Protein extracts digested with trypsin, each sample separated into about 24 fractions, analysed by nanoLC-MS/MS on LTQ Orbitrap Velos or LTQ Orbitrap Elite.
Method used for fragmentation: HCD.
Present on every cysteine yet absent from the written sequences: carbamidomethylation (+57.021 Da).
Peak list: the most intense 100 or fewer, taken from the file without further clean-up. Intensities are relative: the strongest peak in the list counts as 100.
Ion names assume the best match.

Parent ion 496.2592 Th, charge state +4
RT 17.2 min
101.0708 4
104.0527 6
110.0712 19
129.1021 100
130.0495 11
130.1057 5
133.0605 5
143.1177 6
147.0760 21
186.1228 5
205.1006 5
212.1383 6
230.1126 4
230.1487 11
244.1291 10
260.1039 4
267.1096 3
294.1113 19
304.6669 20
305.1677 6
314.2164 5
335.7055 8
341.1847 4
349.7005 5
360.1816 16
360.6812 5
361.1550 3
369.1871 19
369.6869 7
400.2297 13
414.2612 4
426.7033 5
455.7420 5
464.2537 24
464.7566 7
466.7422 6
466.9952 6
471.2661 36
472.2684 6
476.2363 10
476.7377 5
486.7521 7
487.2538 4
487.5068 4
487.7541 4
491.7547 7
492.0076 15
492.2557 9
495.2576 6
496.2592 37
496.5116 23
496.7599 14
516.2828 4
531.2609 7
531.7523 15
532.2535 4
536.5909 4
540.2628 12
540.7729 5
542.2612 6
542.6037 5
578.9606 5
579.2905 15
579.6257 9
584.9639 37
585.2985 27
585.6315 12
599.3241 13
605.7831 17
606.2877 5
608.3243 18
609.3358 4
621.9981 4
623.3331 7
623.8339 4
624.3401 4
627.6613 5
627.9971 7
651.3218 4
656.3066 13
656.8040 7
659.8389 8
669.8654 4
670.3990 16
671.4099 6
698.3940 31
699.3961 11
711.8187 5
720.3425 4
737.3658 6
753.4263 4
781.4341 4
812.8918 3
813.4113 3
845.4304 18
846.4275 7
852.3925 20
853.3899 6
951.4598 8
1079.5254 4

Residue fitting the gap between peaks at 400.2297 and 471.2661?
Delta = 71.0364; match: alanine (A) (residue mass 71.0371).

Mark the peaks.
101.0708 = immonium Q | 104.0527 = immonium M | 110.0712 = immonium H | 130.0495 = y1-NH3 | 147.0760 = y1 | 186.1228 = internal-KG | 212.1383 = b2-H2O | 230.1126 = internal-QT | 230.1487 = b2 | 244.1291 = y2 | 260.1039 = internal-MQ | 267.1096 = internal-EH | 304.6669 = y5++ | 305.1677 = y5++ M+1 | 314.2164 = internal-KKG | 360.1816 = y6-H2O++ | 360.6812 = y6-H2O++ M+1 | 361.1550 = internal-QTM | 369.1871 = y6++ | 369.6869 = y6++ M+1 | 400.2297 = y3 | 426.7033 = y7++ | 471.2661 = y4 | 472.2684 = y4 M+1 | 476.2363 = y8++ | 476.7377 = y8++ M+1 | 491.7547 = precursor-H2O++++ | 492.0076 = precursor-NH3++++ | 492.2557 = precursor-NH3++++ M+1 | 496.2592 = precursor++++ | 496.5116 = precursor++++ M+1 | 496.7599 = precursor++++ M+2 | 516.2828 = b9++ | 531.2609 = y9-H2O++ | 531.7523 = y9-NH3++ | 532.2535 = y9-NH3++ M+1 | 540.2628 = y9++ | 542.2612 = y14+++ | 584.9639 = y15+++ | 585.2985 = y15+++ M+1 | 585.6315 = y15+++ M+2 | 605.7831 = y10++ | 606.2877 = y10++ M+1 | 608.3243 = y5 | 623.3331 = b11++ | 623.8339 = b11++ M+1 | 624.3401 = b11++ M+2 | 627.6613 = y16+++ | 627.9971 = y16+++ M+1 | 656.3066 = y11++ | 656.8040 = y11++ M+1 | 711.8187 = y12-NH3++ | 720.3425 = y12++ | 737.3658 = y6 | 812.8918 = y14++ | 852.3925 = y7 | 853.3899 = y7 M+1 | 951.4598 = y8 | 1079.5254 = y9

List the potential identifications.
TKKGKQTMQVDEHARPQ
Conf.: confident, 99%
Alternatives: none

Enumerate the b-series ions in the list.
b2, b9 and b11.

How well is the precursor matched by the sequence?
From the calculated m/z, 496.2614, an error of -4.4 ppm follows.

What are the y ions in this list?
y1, y2, y3, y4, y5, y6, y7, y8, y9, y10, y11, y12, y14, y15 and y16.